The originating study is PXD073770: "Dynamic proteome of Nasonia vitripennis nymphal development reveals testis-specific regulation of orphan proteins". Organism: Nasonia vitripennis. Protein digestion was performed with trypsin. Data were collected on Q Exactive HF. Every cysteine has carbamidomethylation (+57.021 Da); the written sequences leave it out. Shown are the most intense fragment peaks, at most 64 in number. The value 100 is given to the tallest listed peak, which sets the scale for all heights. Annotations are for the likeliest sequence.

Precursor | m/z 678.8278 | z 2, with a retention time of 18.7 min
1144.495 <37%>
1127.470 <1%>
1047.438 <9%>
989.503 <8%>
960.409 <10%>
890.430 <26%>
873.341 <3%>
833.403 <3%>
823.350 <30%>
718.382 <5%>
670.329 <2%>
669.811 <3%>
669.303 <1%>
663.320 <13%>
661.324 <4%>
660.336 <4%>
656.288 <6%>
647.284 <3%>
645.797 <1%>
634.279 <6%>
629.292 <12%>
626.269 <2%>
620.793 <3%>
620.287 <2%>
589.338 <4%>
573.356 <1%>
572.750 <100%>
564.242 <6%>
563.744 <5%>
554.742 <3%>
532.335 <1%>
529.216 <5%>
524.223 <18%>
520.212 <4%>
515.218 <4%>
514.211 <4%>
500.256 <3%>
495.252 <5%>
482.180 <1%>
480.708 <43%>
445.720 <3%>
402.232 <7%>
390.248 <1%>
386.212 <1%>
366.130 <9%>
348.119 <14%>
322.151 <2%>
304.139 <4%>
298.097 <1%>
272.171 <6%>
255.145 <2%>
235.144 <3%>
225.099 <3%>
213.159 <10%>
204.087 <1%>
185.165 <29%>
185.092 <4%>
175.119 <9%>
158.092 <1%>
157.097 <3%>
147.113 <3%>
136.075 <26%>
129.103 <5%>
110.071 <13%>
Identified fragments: 175.12 = y1 +R | 272.17 = y2 +P | 386.21 = y3 +N | 500.26 = y4 +N | 663.32 = y5 +Y | 823.35 = y6 +C | 960.41 = y7 +H | 480.71 = y7++ | 1047.44 = y8 +S | 524.22 = y8++ | 1144.50 = y9 +P | 572.75 = y9++ | 629.29 = y10++ +L | 213.16 = b2 +VL | 158.09 = y1-NH3 | 255.15 = y2-NH3 | 515.22 = y8-H2O++ | 1127.47 = y9-NH3 | 563.74 = y9-H2O++ | 564.24 = y9-NH3++ | 620.29 = y10-H2O++ | 185.17 = a2 | 157.10 = int(PS-CO) | 185.09 = int(PS) | 225.10 = int(SH) | 298.10 = int(HC) | 304.14 = int(PSH-H2O) | 322.15 = int(PSH) | 482.18 = int(PSHC) | 110.07 = imm(H) | 136.08 = imm(Y)
Leading candidate: VLPSHCYNNPR - confident
Formula: C58H89N19O17S
Precursor error: +0.4 ppm
Matched intensity: 73%
Source protein: Laminin subunit gamma-1 (A0A7M7G9M7)
Measured neutral mass: 1355.641 Da
Stretches of unproven order: none